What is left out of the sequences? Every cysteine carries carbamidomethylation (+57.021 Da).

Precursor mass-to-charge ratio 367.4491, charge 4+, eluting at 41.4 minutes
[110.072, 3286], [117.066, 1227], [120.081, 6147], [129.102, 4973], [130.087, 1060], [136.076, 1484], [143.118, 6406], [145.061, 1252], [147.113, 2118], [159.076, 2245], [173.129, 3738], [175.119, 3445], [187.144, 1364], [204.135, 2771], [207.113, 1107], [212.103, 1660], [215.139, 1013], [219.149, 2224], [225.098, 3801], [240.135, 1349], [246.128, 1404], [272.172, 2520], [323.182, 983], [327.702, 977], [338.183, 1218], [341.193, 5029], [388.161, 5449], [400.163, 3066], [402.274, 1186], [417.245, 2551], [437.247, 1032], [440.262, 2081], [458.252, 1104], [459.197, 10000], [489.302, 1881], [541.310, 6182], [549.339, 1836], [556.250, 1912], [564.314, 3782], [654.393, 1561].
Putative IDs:
  SHYAPLGSLTVHGK	99%
Modifications: none
Formula: C66H103N19O19
Monoisotopic mass: 1465.7678 Da
Protein match: Apolipophorin (GEV33_014302, A0A8J6LD42)
Residues: 1659-1672
Taxon: Tenebrio molitor
Peak assignments: 147.113 y(1) +K | 204.135 y(2) +G | 341.193 y(3) +H | 440.262 y(4) +V | 541.310 y(5) +T | 654.393 y(6) +L | 327.702 y(6)^2 | 225.098 b(2) +SH | 388.161 b(3) +Y | 459.197 b(4) +A | 556.250 b(5) +P | 129.102 y(1)-H2O | 130.087 y(1)-NH3 | 323.182 y(3)-H2O | 117.066 internal-GS-CO | 145.061 internal-GS | 187.144 internal-LT-CO | 215.139 internal-LT | 338.183 internal-TVH | 110.072 imm H | 136.076 imm Y

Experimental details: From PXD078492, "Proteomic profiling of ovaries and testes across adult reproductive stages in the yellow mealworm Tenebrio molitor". The biological source of the sample is Tenebrio molitor. Sample conditions: material: ovary; time: 1 days post-eclosion. Protease used: trypsin. Instrument = Q Exactive HF; fragmentation = HCD.